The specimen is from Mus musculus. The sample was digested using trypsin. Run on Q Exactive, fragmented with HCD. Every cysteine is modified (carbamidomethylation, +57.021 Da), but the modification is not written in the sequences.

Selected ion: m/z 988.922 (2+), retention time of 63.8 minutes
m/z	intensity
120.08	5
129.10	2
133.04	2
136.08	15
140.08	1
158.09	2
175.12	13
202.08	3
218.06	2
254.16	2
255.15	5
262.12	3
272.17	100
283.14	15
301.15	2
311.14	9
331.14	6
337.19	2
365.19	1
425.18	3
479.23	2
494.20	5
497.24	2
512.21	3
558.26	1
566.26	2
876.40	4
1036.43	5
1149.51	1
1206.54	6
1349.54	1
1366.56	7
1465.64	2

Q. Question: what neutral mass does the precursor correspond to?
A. Using (m/z − 1.00728) × 2, the mass is 1975.829 Da.

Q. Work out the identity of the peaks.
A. 175.12 = y1 +R | 272.17 = y2 +P | 558.26 = y5 +NGD | 876.40 = y8 +GNF | 1036.43 = y9 +C | 1149.51 = y10 +L | 1206.54 = y11 +G | 1366.56 = y12 +C | 1465.64 = y13 +V | 311.14 = b2 +YF | 425.18 = b3 +N | 512.21 = b4 +S | 158.09 = y1-NH3 | 254.16 = y2-H2O | 255.15 = y2-NH3 | 566.26 = y10-H2O 2+ | 1349.54 = y12-NH3 | 494.20 = b4-H2O | 283.14 = a2 | 202.08 = internal-NS | 218.06 = internal-CG | 262.12 = internal-FN | 301.15 = internal-NSV | 331.14 = internal-CGL | 120.08 = immonium F | 133.04 = immonium C(cam) | 136.08 = immonium Y

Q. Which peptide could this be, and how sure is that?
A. YFNSVCGLCGNFNGDPR, 99%